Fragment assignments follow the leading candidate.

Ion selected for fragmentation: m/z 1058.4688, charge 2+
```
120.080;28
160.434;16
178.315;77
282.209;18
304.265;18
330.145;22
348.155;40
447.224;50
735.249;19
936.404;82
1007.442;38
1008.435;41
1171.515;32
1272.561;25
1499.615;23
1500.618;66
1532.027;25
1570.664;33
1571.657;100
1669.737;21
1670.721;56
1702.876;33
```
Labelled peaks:
936.404 → y(8)
1007.442 → y(9) +A
1499.615 → y(12) +C[Nethylmaleimide]TY
1570.664 → y(13) +A
1669.737 → y(14) +V
348.155 → b(3) +EAF
447.224 → b(4) +V
330.145 → b(3)-H2O
120.080 → immonium F
Proposed peptides:
* EAFVVAC[Nethylmaleimide]TYAPTDDEFGR (fairly confident, 90%)
Chemical formula: C94H134N22O32S
Calculated monoisotopic mass: 2114.9255 Da
Mass error: -1.2 ppm
Bonds covered: 6 of 17
Measured neutral mass: 2114.923 Da

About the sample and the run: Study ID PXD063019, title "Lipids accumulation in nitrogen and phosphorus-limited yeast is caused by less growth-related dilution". The study's record names Yarrowia lipolytica and Rhodotorula toruloides. The sample: strain: IFO0880; material: cells; method: label-free data-dependent acquisition, Orbitrap Fusion Lumos. Digestion protease: trypsin. Note that fragmentation was by HCD.